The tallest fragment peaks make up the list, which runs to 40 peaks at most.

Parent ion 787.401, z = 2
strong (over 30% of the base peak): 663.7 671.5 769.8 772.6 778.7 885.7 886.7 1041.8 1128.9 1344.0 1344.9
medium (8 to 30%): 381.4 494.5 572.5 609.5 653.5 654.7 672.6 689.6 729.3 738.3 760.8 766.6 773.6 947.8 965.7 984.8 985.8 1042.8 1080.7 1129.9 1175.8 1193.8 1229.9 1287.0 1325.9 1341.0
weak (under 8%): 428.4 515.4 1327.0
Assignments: 381.4 y3, 494.5 y4, 609.5 y5, 772.6 y6, 885.7 y7, 984.8 y8, 1041.8 y9, 1128.9 y10, 1229.9 y11, 1287.0 y12, 1344.0 y13, 738.3 y14^2, 689.6 b8, 965.7 b10, 1080.7 b11, 1193.8 b12, 1341.0 b13, 1325.9 y13-H2O, 663.7 y13-H2O^2, 729.3 y14-H2O^2, 428.4 b5-H2O, 515.4 b6-H2O, 572.5 b7-H2O, 671.5 b8-H2O, 1175.8 b12-H2O, 778.7 prec-H2O^2, 773.6 y6 isotope, 886.7 y7 isotope, 985.8 y8 isotope, 1042.8 y9 isotope, 1129.9 y10 isotope, 1344.9 y13 isotope
Best match: VMGGTSGVLYDIFSK, probability 99%
PTMs: none
Explained intensity: 87%
Bonds covered: 13 of 14
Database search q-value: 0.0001

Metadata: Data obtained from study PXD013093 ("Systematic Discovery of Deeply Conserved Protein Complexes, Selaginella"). The analysed material came from Selaginella moellendorffii. Recorded for this sample: run type: fraction series; material: green tissue; extract: native protein extract, size exclusion chromatography; fraction: SEC fraction 20. The digest was prepared with trypsin. Spectrometer: Orbitrap Fusion Lumos. Fragment m/z values are accurate only to about 0.5.